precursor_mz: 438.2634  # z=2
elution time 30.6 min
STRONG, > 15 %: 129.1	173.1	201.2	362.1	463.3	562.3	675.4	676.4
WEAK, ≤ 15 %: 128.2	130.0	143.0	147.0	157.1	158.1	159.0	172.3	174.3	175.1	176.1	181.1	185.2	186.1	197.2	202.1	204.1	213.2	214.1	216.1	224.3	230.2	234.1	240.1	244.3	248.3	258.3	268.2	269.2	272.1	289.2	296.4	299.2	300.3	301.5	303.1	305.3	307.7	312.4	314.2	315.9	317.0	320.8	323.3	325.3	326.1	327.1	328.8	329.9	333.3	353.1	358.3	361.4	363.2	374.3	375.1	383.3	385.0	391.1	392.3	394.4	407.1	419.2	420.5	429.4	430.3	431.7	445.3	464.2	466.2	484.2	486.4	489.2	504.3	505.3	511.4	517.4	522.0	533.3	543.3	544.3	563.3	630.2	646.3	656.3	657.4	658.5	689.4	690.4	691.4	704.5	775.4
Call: TVLVTGGTK (99%)
Modifications: none
Molecular formula: C38H70N10O13
Precursor mass error: -0.2 ppm
Explained intensity: 56%
Backbone bonds with an ion: 6 of 8
Organism: Arabidopsis thaliana
Labelled peaks: y2 = 248.3, y3 = 305.3, y4 = 362.1, y5 = 463.3, y6 = 562.3, y7 = 675.4, b2 = 201.2, b3 = 314.2, y1-H2O = 129.1, y7-H2O = 657.4, a2 = 173.1, y4 13C = 363.2, y5 13C = 464.2, y6 13C = 563.3, y7-H2O 13C = 658.5, y7 13C = 676.4

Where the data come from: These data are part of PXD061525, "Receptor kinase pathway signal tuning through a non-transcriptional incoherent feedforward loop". The biological material was derived from Arabidopsis thaliana. Experimental condition: treatment: CLE45 peptide; material: roots; dose: 20 nM; time: 3 h treatment; extract: anti-GFP immunoprecipitate, gel lane 15-250 kDa. The proteins were cleaved with trypsin. The instrument used was Orbitrap Fusion. Low-resolution MS/MS; allow 0.5 m/z on fragment masses.